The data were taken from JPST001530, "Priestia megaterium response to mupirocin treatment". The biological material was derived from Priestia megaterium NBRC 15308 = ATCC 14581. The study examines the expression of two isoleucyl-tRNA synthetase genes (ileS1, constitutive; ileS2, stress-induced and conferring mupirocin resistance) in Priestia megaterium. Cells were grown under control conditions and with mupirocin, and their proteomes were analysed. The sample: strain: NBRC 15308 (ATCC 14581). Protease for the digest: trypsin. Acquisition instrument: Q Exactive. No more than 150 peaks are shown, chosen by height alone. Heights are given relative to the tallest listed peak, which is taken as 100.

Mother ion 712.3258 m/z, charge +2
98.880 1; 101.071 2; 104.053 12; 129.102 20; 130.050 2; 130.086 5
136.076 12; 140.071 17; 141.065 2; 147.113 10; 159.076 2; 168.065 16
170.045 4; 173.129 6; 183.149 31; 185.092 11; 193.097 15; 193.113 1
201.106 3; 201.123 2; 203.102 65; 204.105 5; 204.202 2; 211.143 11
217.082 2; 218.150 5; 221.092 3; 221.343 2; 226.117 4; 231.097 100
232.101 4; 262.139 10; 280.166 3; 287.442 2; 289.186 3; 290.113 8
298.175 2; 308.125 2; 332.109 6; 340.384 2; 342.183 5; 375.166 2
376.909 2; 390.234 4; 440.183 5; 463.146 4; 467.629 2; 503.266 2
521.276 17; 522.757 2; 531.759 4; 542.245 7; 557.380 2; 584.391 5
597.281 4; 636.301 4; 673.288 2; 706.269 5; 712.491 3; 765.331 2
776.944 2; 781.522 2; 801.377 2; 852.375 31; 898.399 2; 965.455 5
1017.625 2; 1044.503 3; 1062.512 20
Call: TEMPISEDMKDK
Match probability: 99%
Runners-up: n/a
Mods: none
Formula: C58H98N14O23S2
Precursor mass error: -0.0 ppm
Intensity explained: 73%
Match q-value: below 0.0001
From protein: CTP synthase (pyrG, A0A0B6AQC6)
Position in protein: 213-224
Precursor neutral mass: 1422.637 Da
Residues the ladder does not order: T1-E2, S6-E7
Fragment annotation: 147.113 = y1; 262.139 = y2; 390.234 = y3; 521.276 = y4; 636.301 = y5; 852.375 = y7; 965.455 = y8; 1062.512 = y9; 531.759 = y9++; 597.281 = y10++; 231.097 = b2; 129.102 = y1-H2O; 130.086 = y1-NH3; 503.266 = y4-H2O; 1044.503 = y9-H2O; 522.757 = y9-H2O++; 203.102 = a2; 173.129 = internal-IS-CO; 183.149 = internal-PI-CO; 201.123 = internal-IS; 211.143 = internal-PI; 217.082 = internal-SE; 280.166 = internal-PIS-H2O; 298.175 = internal-PIS; 332.109 = internal-SED; 342.183 = internal-MPI; 375.166 = internal-DMK; 463.146 = internal-SEDM; 542.245 = internal-PISED; 673.288 = internal-PISEDM; 104.053 = immonium M; 204.105 = a2 isotope; 232.101 = b2 isotope